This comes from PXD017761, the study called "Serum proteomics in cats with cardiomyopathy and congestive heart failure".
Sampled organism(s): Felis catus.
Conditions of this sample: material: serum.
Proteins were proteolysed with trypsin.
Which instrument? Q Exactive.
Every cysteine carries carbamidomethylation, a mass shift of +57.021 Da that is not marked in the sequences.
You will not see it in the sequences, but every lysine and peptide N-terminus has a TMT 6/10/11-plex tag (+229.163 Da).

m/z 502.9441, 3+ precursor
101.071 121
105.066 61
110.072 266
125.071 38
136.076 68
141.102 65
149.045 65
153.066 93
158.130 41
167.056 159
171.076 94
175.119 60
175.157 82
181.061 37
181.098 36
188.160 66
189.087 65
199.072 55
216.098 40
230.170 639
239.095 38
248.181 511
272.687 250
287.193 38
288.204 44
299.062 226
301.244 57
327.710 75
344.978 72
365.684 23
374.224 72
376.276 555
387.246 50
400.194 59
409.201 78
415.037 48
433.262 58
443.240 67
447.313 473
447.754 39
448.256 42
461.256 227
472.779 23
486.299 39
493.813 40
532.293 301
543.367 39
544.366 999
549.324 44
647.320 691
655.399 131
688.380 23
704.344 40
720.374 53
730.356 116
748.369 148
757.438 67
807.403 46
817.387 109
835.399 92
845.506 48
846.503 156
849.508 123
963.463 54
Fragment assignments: 376.276 is y1; 447.313 is y2; 544.366 is y3; 272.687 is y3(2+); 287.193 is b1; 374.224 is b2; 461.256 is b3; 532.293 is b4; 647.320 is b5; 748.369 is b6; 835.399 is b7; 963.463 is b8; 655.399 is y4-17; 730.356 is b6-18; 817.387 is b7-18; 433.262 is a3; 720.374 is a6; 807.403 is a7; 171.076 is internal TS-18; 189.087 is internal TS; 216.098 is internal SQ; 101.071 is Q immonium; 230.170 is tag ion
Interpretation: GSSADTSQPAK
How sure: 0.99
Modified residues: only the fixed ones
Chemical formula: C57[13C]8H109N15[15N]2O23
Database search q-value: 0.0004
Protein match: Inter-alpha-trypsin inhibitor heavy chain 4 (ITIH4, A0ABI7XZM6)
Location: 769-779
Observed mass: 1505.810 Da
Peptide ends: one end was not made by the enzyme